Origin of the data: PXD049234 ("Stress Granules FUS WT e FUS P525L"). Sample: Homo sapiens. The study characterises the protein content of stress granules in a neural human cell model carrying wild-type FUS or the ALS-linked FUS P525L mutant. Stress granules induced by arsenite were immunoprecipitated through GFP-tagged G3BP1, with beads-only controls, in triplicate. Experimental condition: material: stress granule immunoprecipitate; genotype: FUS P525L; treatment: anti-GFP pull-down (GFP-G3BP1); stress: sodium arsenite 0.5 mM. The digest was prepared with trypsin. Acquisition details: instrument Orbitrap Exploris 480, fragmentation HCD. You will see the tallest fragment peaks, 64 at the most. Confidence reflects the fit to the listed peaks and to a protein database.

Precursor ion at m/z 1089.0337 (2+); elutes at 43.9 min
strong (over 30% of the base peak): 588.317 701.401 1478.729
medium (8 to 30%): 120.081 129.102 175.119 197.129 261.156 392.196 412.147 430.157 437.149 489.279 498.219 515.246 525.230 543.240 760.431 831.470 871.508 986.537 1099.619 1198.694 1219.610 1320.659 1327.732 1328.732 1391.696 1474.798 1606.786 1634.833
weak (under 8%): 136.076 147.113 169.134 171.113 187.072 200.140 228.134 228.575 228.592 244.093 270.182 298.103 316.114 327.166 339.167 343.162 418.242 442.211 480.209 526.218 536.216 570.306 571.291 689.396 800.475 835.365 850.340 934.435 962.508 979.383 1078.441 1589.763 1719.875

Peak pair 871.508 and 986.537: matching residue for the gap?
The two peaks differ by 115.029; this matches aspartate (D), residue mass 115.027.

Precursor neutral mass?
Neutral mass: 2176.053 Da; formula: (m/z − 1.00728) × 2.

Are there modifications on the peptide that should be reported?
Affirmative: carbamidomethylation on C6.

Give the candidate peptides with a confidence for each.
EGENIC(cam)FEVLDAVLPVMNK
Estimated probability: 0.99

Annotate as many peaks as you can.
immonium F 120.081, y1-H2O 129.102, y1 147.113, internal PV-CO 169.134, b2 187.072, internal PV 197.129, internal NI-CO 200.140, internal NI 228.134, internal EN 244.093, y2 261.156, b3-H2O 298.103, b3 316.114, y3 392.196, b4-H2O 412.147, b4 430.157, internal C(cam)FE 437.149, internal PVMN 442.211, a5 515.246, b5-H2O 525.230, b5-NH3 526.218, internal C(cam)FEV 536.216, b5 543.240, y5-NH3 571.291, y5 588.317, y6 701.401, y7 800.475, b7 850.340, y8 871.508, b8 979.383, y9 986.537, y10 1099.619, y11 1198.694, y12 1327.732, y12 iso1 1328.732, y13 1474.798, b14 1589.763, y14 1634.833
Probable co-eluting peptide: GLVSTLQSATEQMAATVAGSVR, 2+, precursor 1089.07. Ions: b2 171.113, y1 175.119, b3 270.182, y4 418.242, y5 489.279, y7 689.396, y8 760.431, y9 831.470, y10 962.508, y12 1219.610, y13 1320.659, y14 1391.696, y15 1478.729, y16 1606.786, y17 1719.875